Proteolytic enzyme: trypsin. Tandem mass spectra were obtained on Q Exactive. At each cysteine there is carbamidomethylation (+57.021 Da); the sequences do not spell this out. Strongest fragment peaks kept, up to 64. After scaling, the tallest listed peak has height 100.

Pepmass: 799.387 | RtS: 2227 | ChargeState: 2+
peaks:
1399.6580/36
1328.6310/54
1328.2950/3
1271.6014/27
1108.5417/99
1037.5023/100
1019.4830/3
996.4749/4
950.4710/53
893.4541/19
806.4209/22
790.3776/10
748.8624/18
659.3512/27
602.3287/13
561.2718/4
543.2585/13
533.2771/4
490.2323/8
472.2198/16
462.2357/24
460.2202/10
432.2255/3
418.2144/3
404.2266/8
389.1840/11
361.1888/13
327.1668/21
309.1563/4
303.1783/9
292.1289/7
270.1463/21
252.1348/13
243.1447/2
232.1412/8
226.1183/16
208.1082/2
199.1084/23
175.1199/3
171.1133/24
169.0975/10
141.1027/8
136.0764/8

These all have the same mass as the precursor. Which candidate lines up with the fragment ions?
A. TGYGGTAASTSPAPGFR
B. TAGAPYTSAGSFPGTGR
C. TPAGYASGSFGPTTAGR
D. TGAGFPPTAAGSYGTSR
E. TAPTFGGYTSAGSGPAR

C = TPAGYASGSFGPTTAGR.

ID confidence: 99%
Peak identities: 175.1199 [y1], 232.1412 [y2], 303.1783 [y3], 404.2266 [y4], 602.3287 [y6], 659.3512 [y7], 806.4209 [y8], 893.4541 [y9], 950.4710 [y10], 1037.5023 [y11], 1108.5417 [y12], 1271.6014 [y13], 1328.6310 [y14], 1399.6580 [y15], 748.8624 [y16 2+], 199.1084 [b2], 270.1463 [b3], 327.1668 [b4], 490.2323 [b5], 561.2718 [b6], 1019.4830 [y11-H2O], 252.1348 [b3-H2O], 309.1563 [b4-H2O], 472.2198 [b5-H2O], 543.2585 [b6-H2O], 171.1133 [a2], 462.2357 [a5], 533.2771 [a6], 790.3776 [prec-H2O 2+], 141.1027 [internal PA-CO], 169.0975 [internal PA], 226.1183 [internal PAG], 292.1289 [internal AGY], 389.1840 [internal PAGY], 460.2202 [internal PAGYA], 136.0764 [Y immonium]